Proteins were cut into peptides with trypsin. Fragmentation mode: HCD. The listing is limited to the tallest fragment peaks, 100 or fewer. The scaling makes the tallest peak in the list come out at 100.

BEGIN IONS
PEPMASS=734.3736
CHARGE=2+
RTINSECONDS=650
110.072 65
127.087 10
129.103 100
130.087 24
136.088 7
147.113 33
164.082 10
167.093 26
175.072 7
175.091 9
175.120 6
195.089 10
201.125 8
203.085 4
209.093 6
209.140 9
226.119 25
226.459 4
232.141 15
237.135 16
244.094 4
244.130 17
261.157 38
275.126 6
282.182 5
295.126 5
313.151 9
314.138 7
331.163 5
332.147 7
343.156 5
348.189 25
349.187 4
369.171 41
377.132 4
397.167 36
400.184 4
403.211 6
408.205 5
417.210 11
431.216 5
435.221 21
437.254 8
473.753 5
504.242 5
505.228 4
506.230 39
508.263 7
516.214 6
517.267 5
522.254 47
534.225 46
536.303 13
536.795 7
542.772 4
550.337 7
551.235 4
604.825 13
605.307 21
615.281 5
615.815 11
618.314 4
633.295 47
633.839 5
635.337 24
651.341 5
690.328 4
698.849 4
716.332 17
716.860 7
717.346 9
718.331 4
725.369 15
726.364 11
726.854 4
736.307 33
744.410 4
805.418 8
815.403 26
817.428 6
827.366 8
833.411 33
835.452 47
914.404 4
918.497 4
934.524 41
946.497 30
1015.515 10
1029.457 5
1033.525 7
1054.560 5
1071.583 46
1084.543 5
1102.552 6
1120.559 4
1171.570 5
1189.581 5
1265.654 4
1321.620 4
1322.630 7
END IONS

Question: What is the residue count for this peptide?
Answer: Peptide length = 14 residues.

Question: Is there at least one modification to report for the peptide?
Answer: No, none to report.

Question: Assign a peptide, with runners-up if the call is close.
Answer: AMGHHVTVISSSNK [almost certain]

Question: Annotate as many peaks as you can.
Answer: 147.113 [y1], 261.157 [y2], 348.189 [y3], 435.221 [y4], 522.254 [y5], 635.337 [y6], 835.452 [y8], 934.524 [y9], 1071.583 [y10], 604.825 [y11(2+)], 1265.654 [y12], 698.849 [y13(2+)], 203.085 [b2], 397.167 [b4], 534.225 [b5], 633.295 [b6], 833.411 [b8], 417.210 [b8(2+)], 946.497 [b9], 473.753 [b9(2+)], 1033.525 [b10], 517.267 [b10(2+)], 1120.559 [b11], 129.103 [y1-H2O], 130.087 [y1-NH3], 244.130 [y2-NH3], 331.163 [y3-NH3], 504.242 [y5-H2O], 505.228 [y5-NH3], 618.314 [y6-NH3], 1054.560 [y10-NH3], 516.214 [b5-H2O], 615.281 [b6-H2O], 716.332 [b7-H2O], 815.403 [b8-H2O], 408.205 [b8-H2O(2+)], 1015.515 [b10-H2O], 508.263 [b10-H2O(2+)], 1102.552 [b11-H2O], 1189.581 [b12-H2O], 175.091 [a2], 369.171 [a4], 506.230 [a5], 805.418 [a8], 918.497 [a9], 725.369 [prec-H2O(2+)], 167.093 [int GH-CO], 175.072 [int SS], 195.089 [int GH], 201.125 [int VT], 209.140 [int HV-CO], 237.135 [int HV], 275.126 [int HH], 332.147 [int GHH], 431.216 [int GHHV], 437.254 [int HVTV], 110.072 [immonium H]